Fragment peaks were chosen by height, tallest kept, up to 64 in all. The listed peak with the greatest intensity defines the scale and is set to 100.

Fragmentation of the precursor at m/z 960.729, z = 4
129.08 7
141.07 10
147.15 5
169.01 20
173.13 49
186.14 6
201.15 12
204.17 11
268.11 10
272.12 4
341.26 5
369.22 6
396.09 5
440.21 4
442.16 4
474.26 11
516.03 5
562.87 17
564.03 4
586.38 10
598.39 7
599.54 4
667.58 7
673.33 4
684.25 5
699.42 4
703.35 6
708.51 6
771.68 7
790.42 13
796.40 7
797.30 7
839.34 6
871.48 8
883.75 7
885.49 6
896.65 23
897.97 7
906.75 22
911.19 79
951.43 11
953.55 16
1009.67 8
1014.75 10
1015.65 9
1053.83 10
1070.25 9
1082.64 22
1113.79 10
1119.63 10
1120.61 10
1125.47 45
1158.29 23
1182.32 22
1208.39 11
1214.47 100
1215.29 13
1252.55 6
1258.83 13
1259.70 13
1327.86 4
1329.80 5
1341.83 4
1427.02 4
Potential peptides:
- SLPAVQSDERLQPLLNHLSHSYTGQDYSTQGNVGK | 0.90
PTMs: none | Elemental formula: C165H259N49O57 | Theoretical neutral mass: 3838.8874 Da | Backbone bonds with an ion: 10 of 34 | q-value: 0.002 | Source protein: DNA primase large subunit (PRIM2, P49643) | Species: Homo sapiens | Measured neutral mass: 3838.887 Da
Interpreted peaks:
| m/z | ion |
|---|---|
| 173.13 | a2 |
| 1158.29 | y31+++ |
| 953.55 | y9 |
| 790.42 | y8 |
| 1258.83 | y23++ |
| 201.15 | b2 |
| 204.17 | y2 |
| 474.26 | y5 |
| 871.48 | y16++ |
| 129.08 | y1-H2O |
| 186.14 | y2-H2O |
| 703.35 | y7 |
| 369.22 | b4 |
| 341.26 | a4 |
| 147.15 | y1 |

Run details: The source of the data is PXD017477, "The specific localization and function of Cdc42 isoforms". The sample comes from Homo sapiens. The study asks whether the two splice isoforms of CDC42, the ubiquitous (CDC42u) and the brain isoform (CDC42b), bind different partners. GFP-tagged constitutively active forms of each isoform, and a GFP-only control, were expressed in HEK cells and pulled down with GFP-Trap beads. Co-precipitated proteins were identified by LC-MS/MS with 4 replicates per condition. Sample conditions: strain: HEK; material: cell lysate; extract: GFP-Trap immunoprecipitation, on-bead trypsin/LysC digest; time: 2 days after transfection. Proteins were proteolysed with trypsin. Data were collected with HCD fragmentation on Orbitrap Fusion. The fragment scans are low resolution (about ±0.5 m/z).